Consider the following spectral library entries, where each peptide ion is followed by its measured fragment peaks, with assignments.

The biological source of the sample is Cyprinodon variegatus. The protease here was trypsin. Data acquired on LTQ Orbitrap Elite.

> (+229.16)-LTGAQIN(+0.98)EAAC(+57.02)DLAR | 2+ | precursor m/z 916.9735
112.087	7	immonium R-NH3
133.043	6	immonium C(cam)
133.128	4	?
141.620	5	?
158.093	6	y1-NH3
175.119	37	y1
186.154	7	?
227.103	7	?
229.130	14	y2-NH3
229.187	7	?
230.170	100	tag ion
245.077	6	?
246.157	5	y2
251.248	63	?
253.242	43	?
255.249	82	?
255.261	43	?
257.125	5	int. GAQ
261.269	13	?
273.938	5	?
276.066	14	?
304.130	5	?
315.260	37	a1
316.113	5	int. N(+0.98)EA
329.698	5	?
341.355	4	?
343.255	44	b1
347.104	8	int. AC(+57.02)D
359.240	53	y3
360.629	7	?
365.463	5	?
376.277	6	?
387.151	6	int. N(+0.98)EAA
389.151	6	int. C(+57.02)DL
415.294	5	?
418.139	10	int. AAC(+57.02)D
429.088	28	?
444.303	15	b2
445.762	8	?
473.327	5	a3
475.852	5	?
497.653	5	?
501.324	25	b3
544.367	14	a4
572.363	23	b4
578.989	6	?
589.388	8	?
601.858	6	?
605.410	5	?
629.793	7	?
650.533	6	?
652.022	6	?
700.419	45	b5
705.331	6	y6
746.601	7	?
764.507	6	?
775.292	9	?
776.374	11	y7
776.542	5	?
813.501	14	b6
892.160	6	?
894.547	6	?
900.954	6	?
905.413	88	y8
928.531	12	b7
933.793	8	?
951.691	7	?
978.334	7	?
988.954	8	?
1004.414	7	?
1020.442	29	y9
1029.665	7	?
1039.475	7	?
1041.978	9	?
1043.650	7	?
1080.988	8	?
1112.993	7	?
1126.083	8	?
1133.525	10	y10
1140.796	7	?
1146.503	7	?
1192.082	8	?
1224.982	8	?
1225.126	8	?
1279.235	7	?
1326.368	8	?
1328.936	7	?
1357.625	8	?
1362.901	8	?
1384.427	7	?
1405.852	8	?
1469.817	7	?
1490.660	9	?
1533.297	10	?
1611.423	9	?
1646.652	11	?
1677.812	17	?
1678.832	32	?
1681.430	9	?
1721.215	11	?
Probability: 0.99

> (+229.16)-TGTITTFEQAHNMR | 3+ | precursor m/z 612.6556
101.070	4	immonium Q
102.055	5	immonium E
110.071	20	immonium H
120.081	59	immonium F
155.082	2	?
157.097	2	?
167.082	2	?
170.093	2	?
173.150	3	?
175.108	2	int. TT-CO
175.119	14	y1
181.108	4	int. AH-CO
185.092	5	int. TT-H2O
203.102	2	int. TT
209.103	10	int. AH
218.096	4	int. NM-CO
221.128	12	int. TF-CO
222.145	2	?
230.170	14	tag ion
240.098	2	?
244.655	4	?
246.091	3	int. NM
249.124	4	int. TF
251.248	13	?
252.109	10	int. HN
253.242	14	?
255.249	26	?
255.261	9	?
257.255	11	?
257.267	5	?
261.269	7	?
277.118	3	int. FE
287.691	2	?
289.133	3	y2-NH3
303.224	2	a1
306.159	7	y2
315.177	3	?
320.136	3	?
323.146	6	int. AHN
331.218	10	b1
337.162	3	int. QAH
343.208	4	?
352.213	2	?
365.137	2	?
369.677	2	?
370.169	5	y6-NH3 2+
370.728	2	?
379.733	3	?
383.149	4	int. HNM
384.726	4	?
386.149	3	?
388.239	17	b2
400.177	2	?
403.175	9	y3-NH3
405.177	2	int. FEQ
420.202	19	y3
429.090	2	?
434.178	3	?
444.261	2	?
461.292	23	a3
466.205	2	int. EQAH
471.276	11	b3-H2O
488.285	3	?
489.287	100	b3
523.209	2	?
540.234	10	y4-NH3
557.261	30	y4
558.344	2	?
574.376	18	a4
580.248	2	?
584.362	4	b4-H2O
602.371	42	b4
628.298	28	y5
659.388	3	?
675.424	7	a5
685.408	22	b5-H2O
703.417	27	b5
721.317	3	?
732.441	2	?
739.330	13	y6-NH3
742.427	2	?
756.357	26	y6
760.437	5	?
776.472	10	a6
786.455	21	b6-H2O
804.466	16	b6
850.360	3	?
867.383	4	y7-H2O
868.374	5	y7-NH3
885.399	22	y7
923.538	3	a7
933.519	2	b7-H2O
951.528	3	b7
1032.467	15	y8
1078.721	3	?
1080.565	3	?
1133.509	8	y9
1185.592	2	?
1234.552	3	y10
1746.262	2	?
Probability: 0.90

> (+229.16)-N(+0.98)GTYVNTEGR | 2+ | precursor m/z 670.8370
100.051	3	?
102.055	11	immonium E
112.087	9	immonium R-NH3
116.071	7	?
136.076	25	immonium Y
141.102	8	?
147.113	5	?
158.093	15	y1-NH3
172.108	4	?
173.092	5	?
173.150	5	?
175.119	29	y1
179.049	4	?
185.092	3	?
186.153	8	?
188.160	4	?
193.097	12	?
198.087	5	?
199.072	3	?
203.103	3	?
204.135	5	?
214.119	4	?
216.099	9	?
230.171	48	tag ion
231.098	3	?
232.141	42	y2
235.144	4	?
248.181	42	?
251.248	84	?
255.249	100	?
255.261	88	?
257.256	35	?
257.268	41	?
258.145	7	?
261.156	3	?
261.269	27	?
273.156	4	?
273.213	32	?
304.130	13	int. GTY-H2O
315.167	3	int. VNT
318.178	6	?
322.140	3	int. GTY
326.147	7	?
327.130	3	?
344.156	4	y3-NH3
344.212	5	?
345.198	80	b1
359.213	3	?
361.183	8	y3
427.194	3	?
429.089	7	?
429.221	12	?
430.251	7	?
444.571	4	?
459.239	3	?
462.230	7	y4
475.271	5	a3
479.282	3	?
485.255	4	b3-H2O
503.266	26	b3
507.278	6	?
527.261	6	?
531.297	5	?
559.247	10	y5-NH3
559.292	25	?
576.272	8	y5
594.309	4	?
638.335	25	a4
666.330	58	b4
675.345	7	y6
709.336	23	?
737.404	8	a5
765.398	24	b5
773.425	6	?
795.380	4	?
803.428	5	?
822.369	3	?
823.378	15	?
838.401	6	y7
875.473	3	?
879.439	13	b6
924.421	10	?
952.431	15	?
978.458	4	y9-H2O
979.450	5	y9-NH3
996.475	95	y9
1022.454	6	?
1065.502	6	?
1066.485	4	?
1094.474	7	?
1111.500	21	?
1139.510	4	?
1142.511	3	?
1165.517	4	?
1167.510	7	?
1182.525	4	?
1183.537	20	?
1185.542	37	?
1296.648	7	?
1340.663	40	precursor
Probability: 0.99